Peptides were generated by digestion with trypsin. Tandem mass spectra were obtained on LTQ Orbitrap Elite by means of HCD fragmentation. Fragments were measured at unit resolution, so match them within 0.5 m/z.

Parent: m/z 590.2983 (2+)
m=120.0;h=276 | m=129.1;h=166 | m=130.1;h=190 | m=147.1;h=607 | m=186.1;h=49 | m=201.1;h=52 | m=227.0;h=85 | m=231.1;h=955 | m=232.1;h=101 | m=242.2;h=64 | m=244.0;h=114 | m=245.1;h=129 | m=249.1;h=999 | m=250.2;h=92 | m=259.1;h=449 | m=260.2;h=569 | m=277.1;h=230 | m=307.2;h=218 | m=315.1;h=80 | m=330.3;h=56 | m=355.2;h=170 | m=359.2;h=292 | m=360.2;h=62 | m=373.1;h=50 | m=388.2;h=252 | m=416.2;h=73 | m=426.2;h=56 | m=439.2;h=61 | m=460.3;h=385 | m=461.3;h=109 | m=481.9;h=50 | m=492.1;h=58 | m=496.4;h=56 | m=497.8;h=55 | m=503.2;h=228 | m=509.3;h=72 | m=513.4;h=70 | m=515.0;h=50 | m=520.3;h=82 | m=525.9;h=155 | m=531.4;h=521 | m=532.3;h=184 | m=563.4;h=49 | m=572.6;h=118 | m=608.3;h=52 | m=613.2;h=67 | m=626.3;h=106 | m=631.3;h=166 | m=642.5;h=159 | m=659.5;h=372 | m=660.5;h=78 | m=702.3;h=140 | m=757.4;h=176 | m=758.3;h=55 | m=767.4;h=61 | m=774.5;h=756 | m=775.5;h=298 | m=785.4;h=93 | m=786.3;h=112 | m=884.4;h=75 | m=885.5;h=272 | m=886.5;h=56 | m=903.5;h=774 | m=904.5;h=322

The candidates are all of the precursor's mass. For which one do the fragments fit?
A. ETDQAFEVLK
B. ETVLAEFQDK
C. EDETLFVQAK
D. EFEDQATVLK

The peptide is EFEDQATVLK (D).

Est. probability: 99%
Annotation: F immonium = 120.0, y1-H2O+ = 129.1, y1-NH3+ = 130.1, y1+ = 147.1, y2-H2O+ = 242.2, a2+ = 249.1, b2-H2O+ = 259.1, y2+ = 260.2, b2+ = 277.1, y6++ = 330.3, y3+ = 359.2, y3+ 13C = 360.2, b3-H2O+ = 388.2, y4+ = 460.3, y4+ 13C = 461.3, b4-H2O+ = 503.2, y5-H2O+ = 513.4, y9++ = 525.9, y5+ = 531.4, y5+ 13C = 532.3, b5-H2O+ = 631.3, y6-NH3+ = 642.5, y6+ = 659.5, y6+ 13C = 660.5, b6-H2O+ = 702.3, y7-NH3+ = 757.4, y7-NH3+ 13C = 758.3, y7+ = 774.5, y7+ 13C = 775.5, y8-H2O+ = 885.5, y8+ = 903.5, y8+ 13C = 904.5